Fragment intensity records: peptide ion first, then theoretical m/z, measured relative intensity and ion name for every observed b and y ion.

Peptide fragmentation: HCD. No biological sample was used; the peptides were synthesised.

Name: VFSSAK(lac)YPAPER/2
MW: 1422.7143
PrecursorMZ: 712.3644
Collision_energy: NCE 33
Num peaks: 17
175.119 21 y1
247.144 25 b2
334.176 4 b3
401.214 17 y3
421.208 2 b4
428.216 2 b7++
472.251 5 y4
492.245 2 b5
569.304 100 y5
692.361 2 b6
732.367 55 y6
855.425 2 b7
932.484 42 y7
1003.521 23 y8
1090.553 31 y9
1177.585 82 y10
1324.653 9 y11

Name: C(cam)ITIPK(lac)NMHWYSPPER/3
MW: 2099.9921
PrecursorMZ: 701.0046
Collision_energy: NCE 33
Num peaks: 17
175.119 21 y1
401.214 3 y3
498.267 26 y4
536.254 5 y8++
585.299 16 y5
748.362 24 y6
758.854 5 y11++
807.380 100 y12++
863.922 9 y13++
914.446 4 y14++
934.442 25 y7
963.948 8 b15++
1071.501 18 y8
1202.541 8 y9
1316.584 16 y10
1516.700 3 y11
1613.753 11 y12

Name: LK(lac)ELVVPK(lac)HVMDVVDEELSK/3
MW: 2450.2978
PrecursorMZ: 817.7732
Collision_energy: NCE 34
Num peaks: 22
147.113 42 y1
234.145 31 y2
314.207 78 b2
347.229 20 y3
443.250 71 b3
476.271 9 y4
556.334 10 b4
605.314 16 y5
655.403 11 b5
700.840 25 y12++
720.341 20 y6
819.409 16 y7
849.424 100 y14++
851.524 13 b7
898.959 23 y15++
918.478 14 y8
1033.505 22 y9
1069.556 12 y18++
1164.545 52 y10
1263.614 32 y11
1400.673 36 y12
1697.841 36 y14

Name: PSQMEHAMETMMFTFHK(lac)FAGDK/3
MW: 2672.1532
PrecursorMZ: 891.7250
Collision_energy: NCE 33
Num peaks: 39
147.113 65 y1
185.092 23 b2
262.140 19 y2
313.151 68 b3
319.161 56 y3
355.650 18 b6++
390.198 51 y4
391.169 24 b7++
437.725 46 y7++
444.191 12 b4
456.689 13 b8++
511.259 17 y8++
521.210 33 b9++
537.267 67 y5
561.783 23 y9++
571.734 65 b10++
573.234 32 b5
635.317 18 y10++
637.254 19 b11++
710.293 39 b6
737.383 100 y6
781.330 49 b7
816.881 16 y13++
874.442 96 y7
912.370 17 b8
946.923 12 y15++
982.441 17 y16++
1021.510 68 y8
1041.413 33 b9
1050.971 21 y17++
1122.558 72 y9
1142.460 33 b10
1142.488 33 b18++
1269.626 82 y10
1273.501 24 b11
1288.557 15 y21++
1400.667 34 y11
1404.542 20 b12
1531.707 20 y12

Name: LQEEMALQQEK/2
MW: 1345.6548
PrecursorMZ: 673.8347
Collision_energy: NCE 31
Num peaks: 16
147.113 39 y1
242.150 100 b2
276.155 16 y2
371.193 24 b3
404.214 16 y3
500.235 11 b4
532.273 37 y4
631.276 3 b5
645.357 52 y5
702.313 6 b6
716.394 40 y6
815.397 2 b7
847.434 28 y7
976.477 29 y8
1105.519 73 y9
1233.578 2 y10

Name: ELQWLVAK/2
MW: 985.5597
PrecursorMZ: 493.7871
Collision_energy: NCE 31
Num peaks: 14
147.113 50 y1
215.655 1 y4++
218.150 100 y2
243.134 15 b2
308.694 1 y5++
317.218 66 y3
371.193 8 b3
372.724 4 y6++
429.266 1 y7++
430.302 59 y4
557.272 2 b4
616.382 82 y5
744.440 34 y6
857.524 3 y7

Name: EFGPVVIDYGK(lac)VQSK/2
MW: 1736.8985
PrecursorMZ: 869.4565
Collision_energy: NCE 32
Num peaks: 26
147.113 9 y1
234.145 23 y2
277.118 6 b2
334.140 5 b3
362.203 33 y3
431.193 3 b4
461.272 34 y4
530.261 14 b5
555.295 2 y9++
604.830 1 y10++
629.329 12 b6
639.324 1 b11++
661.388 10 y5
702.890 4 y12++
718.409 37 y6
742.413 4 b7
857.440 1 b8
881.473 55 y7
996.500 72 y8
1020.504 1 b9
1109.584 100 y9
1208.652 54 y10
1277.641 1 b11
1307.721 8 y11
1404.773 7 y12
1461.795 9 y13

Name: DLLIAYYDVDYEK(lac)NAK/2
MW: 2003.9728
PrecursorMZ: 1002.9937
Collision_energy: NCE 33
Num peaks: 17
147.113 7 y1
218.150 6 y2
229.118 100 b2
332.193 14 y3
342.202 85 b3
455.286 15 b4
526.324 11 b5
532.309 31 y4
661.352 14 y5
824.415 24 y6
939.442 22 y7
1038.510 15 y8
1153.537 30 y9
1316.600 32 y10
1479.664 32 y11
1550.701 31 y12
1663.785 6 y13

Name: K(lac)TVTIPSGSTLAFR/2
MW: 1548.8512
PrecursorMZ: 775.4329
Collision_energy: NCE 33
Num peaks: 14
175.119 31 y1
302.171 44 b2
401.239 9 b3
468.251 2 y9++
502.287 5 b4
607.356 2 y5
688.377 10 b13++
751.410 2 y7
838.442 3 y8
935.495 100 y9
1048.579 9 y10
1149.626 18 y11
1248.695 10 y12
1349.742 2 y13

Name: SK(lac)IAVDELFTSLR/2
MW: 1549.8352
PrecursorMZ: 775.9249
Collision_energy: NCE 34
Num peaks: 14
175.119 31 y1
288.155 100 b2
288.203 5 y2
375.235 5 y3
401.239 34 b3
472.277 9 b4
476.283 7 y4
623.351 11 y5
736.435 15 y6
865.478 29 y7
980.505 53 y8
1079.573 41 y9
1150.610 99 y10
1263.694 68 y11

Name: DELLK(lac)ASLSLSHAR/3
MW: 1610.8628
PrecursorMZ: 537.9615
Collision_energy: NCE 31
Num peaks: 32
175.119 63 y1
192.111 9 y3++
235.627 3 y4++
245.077 100 b2
246.156 14 y2
335.685 9 y6++
336.184 9 b5++
358.161 32 b3
383.215 14 y3
392.227 10 y7++
415.219 1 b7++
435.743 17 y8++
470.247 32 y4
471.245 15 b4
471.761 17 b8++
515.277 9 b9++
571.320 52 y10++
571.819 19 b10++
583.331 10 y5
627.862 13 y11++
670.363 58 y6
671.361 30 b5
684.404 7 y12++
719.383 11 b13++
783.447 14 y7
829.430 2 b7
870.479 33 y8
941.516 43 y9
942.514 38 b8
1141.632 13 y10
1142.630 5 b10
1254.716 2 y11

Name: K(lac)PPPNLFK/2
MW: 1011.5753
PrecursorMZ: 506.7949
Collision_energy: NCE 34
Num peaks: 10
147.113 34 y1
294.181 9 y2
298.176 16 b2
358.211 18 y6++
406.737 37 y7++
606.325 5 b5
618.361 23 y5
715.414 100 y6
719.409 4 b6
812.466 38 y7

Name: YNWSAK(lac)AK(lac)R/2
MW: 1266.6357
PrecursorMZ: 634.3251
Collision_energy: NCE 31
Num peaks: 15
175.119 37 y1
278.114 73 b2
375.235 11 y2
446.272 37 y3
464.193 9 b3
495.772 14 y7++
551.225 2 b4
622.262 1 b5
646.388 42 y4
717.425 62 y5
804.457 100 y6
822.378 1 b6
990.537 67 y7
1093.531 1 b8
1104.580 8 y8

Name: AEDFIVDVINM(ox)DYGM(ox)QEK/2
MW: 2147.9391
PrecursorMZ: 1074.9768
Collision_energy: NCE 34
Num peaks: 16
201.087 25 b2
276.155 8 y2
316.114 100 b3
463.182 36 b4
576.266 20 b5
608.271 21 y5
675.335 7 b6
771.334 19 y6
790.362 7 b7
889.430 7 b8
1033.396 14 y8
1147.439 24 y9
1260.524 17 y10
1359.592 9 y11
1474.619 13 y12
1573.687 9 y13